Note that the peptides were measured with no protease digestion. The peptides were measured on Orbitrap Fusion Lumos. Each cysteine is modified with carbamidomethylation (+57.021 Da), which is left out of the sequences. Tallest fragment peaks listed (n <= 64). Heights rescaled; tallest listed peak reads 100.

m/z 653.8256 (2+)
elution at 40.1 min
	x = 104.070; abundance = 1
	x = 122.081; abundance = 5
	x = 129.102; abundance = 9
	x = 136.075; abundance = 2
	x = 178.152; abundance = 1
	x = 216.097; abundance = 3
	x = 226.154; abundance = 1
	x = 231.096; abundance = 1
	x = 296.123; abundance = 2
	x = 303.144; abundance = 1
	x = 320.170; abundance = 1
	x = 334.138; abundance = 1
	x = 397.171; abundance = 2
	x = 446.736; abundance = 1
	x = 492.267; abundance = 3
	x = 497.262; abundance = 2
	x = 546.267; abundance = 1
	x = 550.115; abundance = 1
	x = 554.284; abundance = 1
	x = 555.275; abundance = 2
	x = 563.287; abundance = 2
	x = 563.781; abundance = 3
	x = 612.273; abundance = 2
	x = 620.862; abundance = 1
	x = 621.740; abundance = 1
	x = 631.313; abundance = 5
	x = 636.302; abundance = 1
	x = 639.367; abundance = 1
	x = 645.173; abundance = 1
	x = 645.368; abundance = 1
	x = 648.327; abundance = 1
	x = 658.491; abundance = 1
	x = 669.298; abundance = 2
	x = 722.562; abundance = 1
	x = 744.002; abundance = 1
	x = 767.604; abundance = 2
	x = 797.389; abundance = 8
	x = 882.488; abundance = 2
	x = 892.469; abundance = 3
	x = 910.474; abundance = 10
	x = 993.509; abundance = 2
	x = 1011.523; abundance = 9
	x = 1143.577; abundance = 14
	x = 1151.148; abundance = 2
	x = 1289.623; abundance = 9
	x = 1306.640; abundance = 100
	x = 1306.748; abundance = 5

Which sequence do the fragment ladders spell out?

The precursor is at m/z 653.8256, its charge is 2+, and its neutral mass is 1305.637 Da.

The y ladder begins at 19.018 (water plus a proton) and is read from the C-terminus:
y2 296.123: +277.105 = a gap that could be N + Y
y3 397.171: +101.048 = T
y ion 1143.577: +746.406 = an unresolved gap
Intact peptide (MH+) less the final y ion: 163.07 = Y

b series read N-terminus first; origin at a proton (1.007):
b2 320.170: +319.163 = a gap that could be R + Y
b4 612.273: +292.103 = a gap that could be E + Y
b5 669.298: +57.025 = G
b6 797.389: +128.091 = K
b7 910.474: +113.085 = L/I
b8 1011.523: +101.049 = T
Subtract the last b ion from the whole peptide (MH+, less water): 277.11 = a gap that could be N + Y

Given the precursor mass, the b ion at 320.170 and the y ion at 1143.577 break bonds that are 156.10 apart: R

These singly charged ions give only part of the sequence: YR{292.103}GKLT{277.105}. I and L are not distinguished.

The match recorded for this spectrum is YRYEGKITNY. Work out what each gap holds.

292.103 = YE (calculated 292.106)
277.105 = NY (calculated 277.106)
The peptide's calculated mass is 1305.635 Da.

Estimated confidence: high
Assigned peaks: imm(Y) (136.075), y2+ (296.123), b2-NH3+ (303.144), b2+ (320.170), y3+ (397.171), b7-H2O++ (446.736), b8-H2O++ (497.262), b9-H2O++ (554.284), b9++ (563.287), y9-NH3++ (563.781), b4+ (612.273), b5+ (669.298), b6+ (797.389), b7-H2O+ (892.469), b7+ (910.474), b8-H2O+ (993.509), b8+ (1011.523), y9+ (1143.577), prec+ (1306.640)